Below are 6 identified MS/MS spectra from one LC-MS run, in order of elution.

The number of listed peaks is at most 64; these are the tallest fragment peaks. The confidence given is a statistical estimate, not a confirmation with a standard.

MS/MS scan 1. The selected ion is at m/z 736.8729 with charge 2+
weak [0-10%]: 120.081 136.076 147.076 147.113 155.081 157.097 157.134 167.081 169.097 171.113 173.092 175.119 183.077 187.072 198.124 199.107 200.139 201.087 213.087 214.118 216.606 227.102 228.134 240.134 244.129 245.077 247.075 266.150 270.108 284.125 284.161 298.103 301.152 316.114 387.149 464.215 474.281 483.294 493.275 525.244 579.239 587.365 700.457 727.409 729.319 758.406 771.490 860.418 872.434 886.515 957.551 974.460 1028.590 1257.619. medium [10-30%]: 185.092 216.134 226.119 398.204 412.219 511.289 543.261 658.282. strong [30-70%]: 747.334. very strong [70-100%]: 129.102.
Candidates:
- EADEAADAIINGRK 90%
Calculated monoisotopic mass: 1471.7267 Da | Intensity explained: 32% | Cleavages seen: 10 of 13 | Specificity: one end was not made by the enzyme
Identified fragments:
- 129.102: y1-H2O
- 147.113: y1
- 173.092: a2
- 183.077: b2-H2O
- 201.087: b2
- 298.103: b3-H2O
- 316.114: b3
- 474.281: y4
- 587.365: y5
- 700.457: y6
- 771.490: y7
- 886.515: y8
- 957.551: y9
- 1028.590: y10

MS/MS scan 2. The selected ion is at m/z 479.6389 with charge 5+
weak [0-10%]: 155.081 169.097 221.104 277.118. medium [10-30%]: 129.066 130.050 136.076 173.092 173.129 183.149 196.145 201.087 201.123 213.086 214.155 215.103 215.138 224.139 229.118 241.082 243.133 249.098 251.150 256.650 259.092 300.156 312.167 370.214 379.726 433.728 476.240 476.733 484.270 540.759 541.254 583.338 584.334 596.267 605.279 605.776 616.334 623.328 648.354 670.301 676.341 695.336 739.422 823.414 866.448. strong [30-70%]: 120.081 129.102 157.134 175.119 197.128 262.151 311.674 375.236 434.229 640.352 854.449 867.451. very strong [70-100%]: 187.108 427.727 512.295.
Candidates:
- QIEKGHFEEEEAIDVQHLSR 90%
Calculated monoisotopic mass: 2393.1612 Da | Intensity explained: 69% | Cleavages seen: 8 of 19 | Specificity: one end was not made by the enzyme
Identified fragments:
- 120.081: Imm-F
- 173.092: EA-CO internal
- 173.129: LS-CO internal
- 175.119: y1
- 187.108: DV-CO internal
- 201.087: EA internal
- 201.123: LS internal
- 214.155: a2
- 215.103: DV internal
- 215.138: IE-CO internal
- 224.139: b2-H2O
- 229.118: ID internal
- 241.082: EE-H2O internal
- 243.133: IE internal
- 251.150: HL internal
- 256.650: y4++
- 259.092: EE internal
- 262.151: y2
- 277.118: FE internal
- 300.156: AID internal
- 311.674: y5-H2O++
- 312.167: y5-NH3++
- 370.214: y6++
- 375.236: y3
- 427.727: y7++
- 476.733: b8-NH3++
- 484.270: y8++
- 512.295: y4
- 540.759: b9-H2O++
- 541.254: b9-NH3++
- 605.279: b10-H2O++
- 605.776: b10-NH3++
- 623.328: y5-NH3
- 640.352: y5
- 676.341: b6-NH3
- 739.422: y6
- 823.414: b7-NH3
- 854.449: y7

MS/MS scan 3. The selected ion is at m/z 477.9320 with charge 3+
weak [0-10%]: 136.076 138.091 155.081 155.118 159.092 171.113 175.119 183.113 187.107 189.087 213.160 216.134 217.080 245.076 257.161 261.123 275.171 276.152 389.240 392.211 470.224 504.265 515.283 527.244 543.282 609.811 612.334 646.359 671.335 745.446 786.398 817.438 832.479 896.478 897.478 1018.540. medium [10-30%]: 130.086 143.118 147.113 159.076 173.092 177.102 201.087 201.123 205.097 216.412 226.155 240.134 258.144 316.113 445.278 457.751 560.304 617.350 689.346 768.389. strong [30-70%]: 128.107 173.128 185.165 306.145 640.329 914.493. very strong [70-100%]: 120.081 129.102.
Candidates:
- LVAEDASKLDLEK with an M+1 precursor 99%
Calculated monoisotopic mass: 1429.7664 Da | Intensity explained: 26% | Cleavages seen: 9 of 12
Identified fragments:
- 129.102: y1-H2O
- 130.086: y1-NH3
- 147.113: y1
- 185.165: a2
- 213.160: b2
- 258.144: y2-H2O
- 276.152: y2
- 389.240: y3
- 504.265: y4
- 609.811: y11++
- 617.350: y5
- 745.446: y6
- 832.479: y7
- 1018.540: y9

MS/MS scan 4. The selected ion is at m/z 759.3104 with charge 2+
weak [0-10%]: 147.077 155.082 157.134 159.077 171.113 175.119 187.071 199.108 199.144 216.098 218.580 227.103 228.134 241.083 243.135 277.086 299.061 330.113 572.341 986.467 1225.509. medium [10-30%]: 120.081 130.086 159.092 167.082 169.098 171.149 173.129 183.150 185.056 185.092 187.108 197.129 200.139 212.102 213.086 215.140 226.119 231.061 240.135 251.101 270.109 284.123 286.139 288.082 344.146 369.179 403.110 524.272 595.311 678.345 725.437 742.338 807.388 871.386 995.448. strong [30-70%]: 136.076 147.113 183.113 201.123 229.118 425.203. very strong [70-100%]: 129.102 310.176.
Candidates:
- IDDDGMEM[+15.9949]AVDYK 99%
Calculated monoisotopic mass: 1516.6062 Da | Intensity explained: 53% | Cleavages seen: 9 of 12 | Specificity: one end was not made by the enzyme
Identified fragments:
- 129.102: y1-H2O
- 130.086: y1-NH3
- 136.076: Imm-Y
- 147.113: y1
- 201.123: a2
- 229.118: b2
- 286.139: AVD internal
- 288.082: DDG internal
- 310.176: y2
- 344.146: b3
- 403.110: DDDG internal
- 425.203: y3
- 524.272: y4
- 595.311: y5
- 678.345: y6-CH4SO
- 742.338: y6
- 807.388: y7-CH4SO
- 871.386: y7
- 995.448: y9-CH4SO
- 1225.509: y11-CH4SO

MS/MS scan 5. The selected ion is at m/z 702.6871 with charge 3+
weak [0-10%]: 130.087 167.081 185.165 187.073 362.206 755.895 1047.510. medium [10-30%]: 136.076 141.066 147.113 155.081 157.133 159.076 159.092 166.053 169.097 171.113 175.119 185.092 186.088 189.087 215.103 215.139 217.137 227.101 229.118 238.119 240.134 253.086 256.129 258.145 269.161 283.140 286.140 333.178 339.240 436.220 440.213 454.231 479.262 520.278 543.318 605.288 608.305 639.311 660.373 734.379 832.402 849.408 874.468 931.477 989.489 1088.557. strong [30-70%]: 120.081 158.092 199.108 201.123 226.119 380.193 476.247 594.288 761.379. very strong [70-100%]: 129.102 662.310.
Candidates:
- NAPTPSAPGPQVDIVGEGGSQK 99%
Calculated monoisotopic mass: 2105.0389 Da | Intensity explained: 56% | Cleavages seen: 12 of 21 | Specificity: one end was not made by the enzyme
Identified fragments:
- 129.102: y1-H2O
- 130.087: y1-NH3
- 147.113: y1
- 158.092: a2
- 186.088: b2
- 226.119: APG internal
- 238.119: PSA-H2O internal
- 256.129: PSA internal
- 258.145: y2-NH3
- 283.140: b3
- 286.140: TPS internal
- 362.206: y3
- 380.193: PGPQ internal
- 440.213: PQVD internal
- 454.231: PTPSA internal
- 476.247: y5
- 479.262: PGPQV internal
- 594.288: PGPQVD internal
- 605.288: y6
- 639.311: b7
- 662.310: y7
- 734.379: y15++
- 761.379: y8
- 874.468: y9
- 989.489: y10
- 1088.557: y11

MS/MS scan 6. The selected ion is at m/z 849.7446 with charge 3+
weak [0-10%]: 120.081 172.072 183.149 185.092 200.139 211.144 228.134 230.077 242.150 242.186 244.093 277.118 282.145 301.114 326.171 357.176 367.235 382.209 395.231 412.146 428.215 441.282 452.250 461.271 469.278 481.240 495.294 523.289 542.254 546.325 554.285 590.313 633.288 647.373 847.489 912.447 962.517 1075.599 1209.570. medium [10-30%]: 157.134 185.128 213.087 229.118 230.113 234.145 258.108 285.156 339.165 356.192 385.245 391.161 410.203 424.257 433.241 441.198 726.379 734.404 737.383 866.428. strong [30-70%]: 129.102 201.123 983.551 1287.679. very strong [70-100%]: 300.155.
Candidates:
- ALNGLAADIQANDADDIEFENIKS 90%
Calculated monoisotopic mass: 2546.2136 Da | Intensity explained: 45% | Cleavages seen: 10 of 23 | Specificity: one end was not made by the enzyme
Identified fragments:
- 120.081: Imm-F
- 157.134: a2
- 185.128: b2
- 234.145: y2
- 242.150: GLA internal
- 258.108: AAD internal
- 282.145: b3-NH3
- 285.156: LNG internal
- 300.155: ADI internal
- 301.114: AND internal
- 339.165: b4-NH3
- 356.192: b4
- 357.176: DIQ internal
- 391.161: FEN internal
- 428.215: ADIQ internal
- 441.282: a5
- 452.250: b5-NH3
- 461.271: y4
- 469.278: b5
- 523.289: b6-NH3
- 590.313: y5
- 726.379: b8
- 737.383: y6
- 866.428: y7
- 1209.570: y10

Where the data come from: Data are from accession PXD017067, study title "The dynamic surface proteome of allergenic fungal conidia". Live conidia washed in ammonium bicarbonate, shaved with trypsin for 5 min, filtered and dried; secreted proteins purified by C4 SPE and digested. Nano-RSLC C18 reversed-phase, Q Exactive Plus/HF, positive mode, Top10 DDA with HCD. The sample: organism: Alternaria alternata; material: resting conidia. Proteins were proteolysed with trypsin.